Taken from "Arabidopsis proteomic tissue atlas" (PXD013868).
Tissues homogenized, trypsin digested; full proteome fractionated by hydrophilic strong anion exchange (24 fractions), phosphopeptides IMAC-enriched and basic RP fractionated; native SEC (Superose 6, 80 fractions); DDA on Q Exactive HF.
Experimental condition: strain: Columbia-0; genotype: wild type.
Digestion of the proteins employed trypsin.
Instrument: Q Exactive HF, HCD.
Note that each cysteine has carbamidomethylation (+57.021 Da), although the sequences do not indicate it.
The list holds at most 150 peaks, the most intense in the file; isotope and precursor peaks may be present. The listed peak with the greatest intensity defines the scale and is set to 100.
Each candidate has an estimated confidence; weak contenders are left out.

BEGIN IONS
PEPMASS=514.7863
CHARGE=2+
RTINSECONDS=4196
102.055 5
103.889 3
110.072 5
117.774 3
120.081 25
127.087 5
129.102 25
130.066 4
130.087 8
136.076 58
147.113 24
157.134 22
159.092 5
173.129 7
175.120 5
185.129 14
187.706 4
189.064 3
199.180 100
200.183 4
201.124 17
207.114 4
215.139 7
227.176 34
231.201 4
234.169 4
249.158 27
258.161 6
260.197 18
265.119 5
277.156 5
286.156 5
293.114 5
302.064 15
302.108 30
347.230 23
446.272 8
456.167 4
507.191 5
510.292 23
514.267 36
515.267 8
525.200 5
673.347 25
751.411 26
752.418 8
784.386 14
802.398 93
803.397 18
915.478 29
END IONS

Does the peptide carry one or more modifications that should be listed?
None to report.

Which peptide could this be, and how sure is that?
LLEYYSLK
P(correct): 99%

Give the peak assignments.
102.055 E immonium
129.102 y1-H2O
130.087 y1-NH3
136.076 Y immonium
147.113 y1
173.129 internal SL-CO
199.180 a2
200.183 a2 13C
201.124 internal SL
227.176 b2
260.197 y2
265.119 internal EY-CO
293.114 internal EY
347.230 y3
510.292 y4
784.386 y6-H2O
802.398 y6
803.397 y6 13C
915.478 y7

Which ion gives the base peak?
Assignment for m/z 199.180: a2, i.e. the first 2 residues (LL), charge 1+, minus CO.

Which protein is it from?
Protein CHUP1, chloroplastic (At1g52080, A0A5S9WP59), residues 162 to 169; the same sequence is also encoded elsewhere (other genes: 3).